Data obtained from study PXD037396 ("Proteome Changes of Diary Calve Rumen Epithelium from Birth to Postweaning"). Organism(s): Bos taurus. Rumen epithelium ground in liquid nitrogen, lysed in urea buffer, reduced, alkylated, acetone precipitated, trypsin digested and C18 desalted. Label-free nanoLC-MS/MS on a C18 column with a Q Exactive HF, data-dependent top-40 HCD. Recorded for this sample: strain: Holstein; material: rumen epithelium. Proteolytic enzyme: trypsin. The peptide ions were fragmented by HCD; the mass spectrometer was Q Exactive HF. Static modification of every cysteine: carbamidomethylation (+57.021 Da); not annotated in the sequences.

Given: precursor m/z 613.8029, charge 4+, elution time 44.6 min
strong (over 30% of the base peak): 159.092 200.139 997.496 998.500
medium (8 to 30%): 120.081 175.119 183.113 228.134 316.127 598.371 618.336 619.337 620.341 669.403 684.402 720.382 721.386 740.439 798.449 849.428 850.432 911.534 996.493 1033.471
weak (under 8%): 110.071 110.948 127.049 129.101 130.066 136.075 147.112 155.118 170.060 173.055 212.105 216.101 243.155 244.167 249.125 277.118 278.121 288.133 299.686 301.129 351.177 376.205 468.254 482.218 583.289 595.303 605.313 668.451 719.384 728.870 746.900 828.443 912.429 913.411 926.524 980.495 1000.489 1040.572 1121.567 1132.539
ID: GDGPWFHYPTIDKELIDHSPK
Certainty: good
Mods: none
Error: -1.4 ppm
Intensity explained: 13%
Backbone bonds with an ion: 7 of 20
Annotated peaks: immonium W at 159.092; immonium F at 120.081; y13++ at 746.900; b2 at 173.055; y2 at 244.167; immonium H at 110.071; y14++ at 828.443; y1-H2O at 129.101; immonium Y at 136.075; y4 at 468.254; y5 at 583.289; y1 at 147.112